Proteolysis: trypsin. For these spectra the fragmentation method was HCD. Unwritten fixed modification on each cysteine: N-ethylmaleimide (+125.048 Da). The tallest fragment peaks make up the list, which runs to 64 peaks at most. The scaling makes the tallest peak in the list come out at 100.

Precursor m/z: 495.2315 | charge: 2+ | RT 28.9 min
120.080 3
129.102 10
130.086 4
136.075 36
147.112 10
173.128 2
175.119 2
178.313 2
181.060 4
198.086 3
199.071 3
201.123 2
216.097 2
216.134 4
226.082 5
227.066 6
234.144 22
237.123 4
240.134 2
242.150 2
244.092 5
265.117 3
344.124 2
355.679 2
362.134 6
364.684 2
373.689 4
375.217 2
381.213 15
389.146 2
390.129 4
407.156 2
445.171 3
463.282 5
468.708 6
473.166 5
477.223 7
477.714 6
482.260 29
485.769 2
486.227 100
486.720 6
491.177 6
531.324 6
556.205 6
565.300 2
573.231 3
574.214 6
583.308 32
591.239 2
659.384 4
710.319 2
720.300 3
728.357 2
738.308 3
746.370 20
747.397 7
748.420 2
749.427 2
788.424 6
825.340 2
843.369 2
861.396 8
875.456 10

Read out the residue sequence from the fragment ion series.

A neutral mass of 988.448 Da follows from the precursor at m/z 495.2315 with charge 2+.

y series read C-terminus first; origin at water plus a proton (19.018):
y1 147.112: +128.094 = K
y2 234.144: +87.032 = S
y3 381.213: +147.069 = F
y4 482.260: +101.047 = T
y5 583.308: +101.048 = T
y6 746.370: +163.062 = Y
y7 861.396: +115.026 = D
Step from the final y ion to the whole peptide (MH+): 128.06 = Q

b ladder (N-terminus first), start = proton (1.007):
b2 244.092: +243.085 = a gap (could be D + Q, or E + N, or G + W, in either order)
b3 407.156: +163.064 = Y

The matching sequence is QDYTTFSK, which has a calculated mass of 988.450 Da.

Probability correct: 0.99
Ions assigned:
* 120.080 = Imm-F
* 129.102 = y1-H2O
* 130.086 = y1-NH3
* 136.075 = Imm-Y
* 147.112 = y1
* 216.097 = a2
* 216.134 = y2-H2O
* 226.082 = b2-H2O
* 227.066 = b2-NH3
* 234.144 = y2
* 237.123 = internal-YT-CO
* 244.092 = b2
* 265.117 = internal-YT
* 364.684 = y6-H2O++
* 373.689 = y6++
* 381.213 = y3
* 389.146 = b3-H2O
* 390.129 = b3-NH3
* 407.156 = b3
* 482.260 = y4
* 486.227 = prec-H2O++
* 486.720 = prec-NH3++
* 491.177 = b4-NH3
* 565.300 = y5-H2O
* 583.308 = y5
* 591.239 = b5-H2O
* 728.357 = y6-H2O
* 738.308 = b6-H2O
* 746.370 = y6
* 825.340 = b7-H2O
* 861.396 = y7
Apparently also in the isolation window: ISEQGSLVR (2+), giving y1 175.119, b2 201.123, y5 531.324, y6 659.384, y7 788.424, y8 875.456